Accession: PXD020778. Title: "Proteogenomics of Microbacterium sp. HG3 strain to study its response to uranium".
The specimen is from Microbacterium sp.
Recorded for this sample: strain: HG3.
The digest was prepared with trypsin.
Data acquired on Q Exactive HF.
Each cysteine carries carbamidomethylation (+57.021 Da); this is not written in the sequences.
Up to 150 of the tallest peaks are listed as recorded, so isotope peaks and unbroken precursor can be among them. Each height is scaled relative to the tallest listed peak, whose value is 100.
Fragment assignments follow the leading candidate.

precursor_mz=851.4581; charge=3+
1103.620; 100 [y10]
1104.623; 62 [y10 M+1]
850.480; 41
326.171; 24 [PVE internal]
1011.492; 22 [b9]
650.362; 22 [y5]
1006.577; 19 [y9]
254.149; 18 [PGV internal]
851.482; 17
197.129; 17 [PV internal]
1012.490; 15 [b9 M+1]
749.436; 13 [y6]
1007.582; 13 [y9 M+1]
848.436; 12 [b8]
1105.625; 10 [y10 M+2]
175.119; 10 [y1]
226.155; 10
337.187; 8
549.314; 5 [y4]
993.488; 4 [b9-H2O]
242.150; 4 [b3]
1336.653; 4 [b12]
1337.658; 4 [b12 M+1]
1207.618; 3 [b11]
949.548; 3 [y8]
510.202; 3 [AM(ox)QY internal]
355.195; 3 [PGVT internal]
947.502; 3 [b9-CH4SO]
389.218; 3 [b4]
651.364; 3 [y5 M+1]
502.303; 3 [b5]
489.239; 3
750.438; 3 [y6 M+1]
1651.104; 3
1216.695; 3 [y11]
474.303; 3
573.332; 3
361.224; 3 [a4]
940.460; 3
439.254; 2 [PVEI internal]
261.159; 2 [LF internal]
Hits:
- AGLFLAM(ox)QYPVEIPGVTVTNFLR [very high, 99%]
Modifications: oxidation on M7
Precursor mass error: +0.6 ppm
Explained intensity: 82%
Bond coverage: 14 of 22
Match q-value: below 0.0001